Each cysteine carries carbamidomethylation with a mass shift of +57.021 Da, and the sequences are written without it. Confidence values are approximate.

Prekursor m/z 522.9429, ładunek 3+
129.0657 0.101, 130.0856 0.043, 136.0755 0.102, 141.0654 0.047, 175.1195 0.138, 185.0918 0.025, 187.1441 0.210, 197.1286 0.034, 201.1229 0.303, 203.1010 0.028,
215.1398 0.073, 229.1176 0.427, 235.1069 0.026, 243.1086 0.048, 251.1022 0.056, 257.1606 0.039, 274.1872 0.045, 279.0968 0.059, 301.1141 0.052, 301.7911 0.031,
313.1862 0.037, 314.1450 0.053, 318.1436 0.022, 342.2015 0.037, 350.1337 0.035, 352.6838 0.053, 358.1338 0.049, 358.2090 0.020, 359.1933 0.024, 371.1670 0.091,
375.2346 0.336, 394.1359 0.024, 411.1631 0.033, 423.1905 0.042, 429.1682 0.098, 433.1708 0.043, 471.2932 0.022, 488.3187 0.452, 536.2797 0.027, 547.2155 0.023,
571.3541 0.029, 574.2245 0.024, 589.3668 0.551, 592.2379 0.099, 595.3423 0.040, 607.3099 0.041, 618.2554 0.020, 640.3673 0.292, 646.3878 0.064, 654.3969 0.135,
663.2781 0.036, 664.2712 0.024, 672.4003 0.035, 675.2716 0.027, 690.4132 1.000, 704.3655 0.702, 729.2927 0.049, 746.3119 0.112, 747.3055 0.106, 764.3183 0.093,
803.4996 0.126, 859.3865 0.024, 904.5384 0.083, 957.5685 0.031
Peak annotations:
129.0657	b2
136.0755	immonium Y
175.1195	y1
185.0918	TT-H2O internal
187.1441	TI-CO internal
197.1286	TI-H2O internal
201.1229	TV internal
203.1010	TT internal
215.1398	TI internal
235.1069	YA internal
243.1086	GGQ internal
251.1022	DY-CO internal
257.1606	y2-NH3
274.1872	y2
279.0968	DY internal
301.1141	GQD internal
314.1450	b4
350.1337	DYA internal
358.1338	GGQD internal
358.2090	y3-NH3
375.2346	y3
411.1631	b5-H2O
429.1682	b5
471.2932	y4-NH3
488.3187	y4
571.3541	y5-H2O
574.2245	b6-H2O
589.3668	y5
592.2379	b6
663.2781	b7
672.4003	y6-H2O
690.4132	y6
746.3119	b8-H2O
764.3183	b8
803.4996	y7
859.3865	b9-H2O
904.5384	y8
957.5685	y9-H2O
Best hit: AGGQDYATITTLTVR (0.99)
Modified residues: none
Intensity explained: 65%
Protein match: Glutaminase GtaA (SMACR_06286, A0A8S8ZZ04)
Residues: 339-353
Neutral mass: 1565.807 Da

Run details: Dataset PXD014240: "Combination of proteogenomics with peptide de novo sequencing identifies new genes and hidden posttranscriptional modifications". Species: Sordaria macrospora. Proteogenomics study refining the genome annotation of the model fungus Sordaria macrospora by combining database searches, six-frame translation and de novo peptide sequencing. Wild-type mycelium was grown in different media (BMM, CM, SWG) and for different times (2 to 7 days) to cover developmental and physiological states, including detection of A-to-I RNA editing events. Experimental condition: strain: R19027 (wild type); genotype: wild type; genome: PRJNA391581; material: mycelium; time: 7 days; medium: BMM liquid medium; method: trypsin digestion, pH 8. Proteins were cut into peptides with trypsin.